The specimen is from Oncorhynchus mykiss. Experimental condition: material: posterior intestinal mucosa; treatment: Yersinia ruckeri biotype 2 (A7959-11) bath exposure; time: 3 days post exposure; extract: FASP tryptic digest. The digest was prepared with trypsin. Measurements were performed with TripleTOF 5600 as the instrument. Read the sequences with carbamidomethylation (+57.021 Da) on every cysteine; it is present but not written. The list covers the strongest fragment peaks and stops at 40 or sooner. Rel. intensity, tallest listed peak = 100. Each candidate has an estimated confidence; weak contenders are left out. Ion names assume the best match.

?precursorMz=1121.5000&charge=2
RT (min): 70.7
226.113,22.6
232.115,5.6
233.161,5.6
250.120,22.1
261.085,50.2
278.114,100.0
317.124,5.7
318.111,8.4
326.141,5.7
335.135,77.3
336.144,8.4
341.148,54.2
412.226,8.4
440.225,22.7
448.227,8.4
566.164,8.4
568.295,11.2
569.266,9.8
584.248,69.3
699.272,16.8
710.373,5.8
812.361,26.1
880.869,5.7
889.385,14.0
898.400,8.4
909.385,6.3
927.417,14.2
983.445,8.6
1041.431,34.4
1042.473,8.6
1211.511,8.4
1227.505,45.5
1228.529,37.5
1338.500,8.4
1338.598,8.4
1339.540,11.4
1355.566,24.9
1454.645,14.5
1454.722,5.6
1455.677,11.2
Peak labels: {"y4": 584.248, "y5": 699.272, "y6": 812.361, "y8": 1041.431, "y9": 1227.505, "y10": 1355.566, "y11": 1454.645, "b2": 278.114, "b3": 335.135, "b4": 448.227, "y7-H2O": 909.385, "y14-NH3^2": 889.385, "b2-NH3": 261.085, "b3-H2O": 317.124, "b3-NH3": 318.111, "a2": 250.120, "internal PQD": 341.148}
Potential peptides:
#1 NYGIPQDVQWNDIDYMDR	0.99
Formula: C98H140N26O33S | Explained intensity: 70% | Bond coverage: 10 of 17 | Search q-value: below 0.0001 | Precursor neutral mass: 2240.985 Da | Stretches of unproven order: N1-Y2, P5-D7, N11-D12, Y15-R18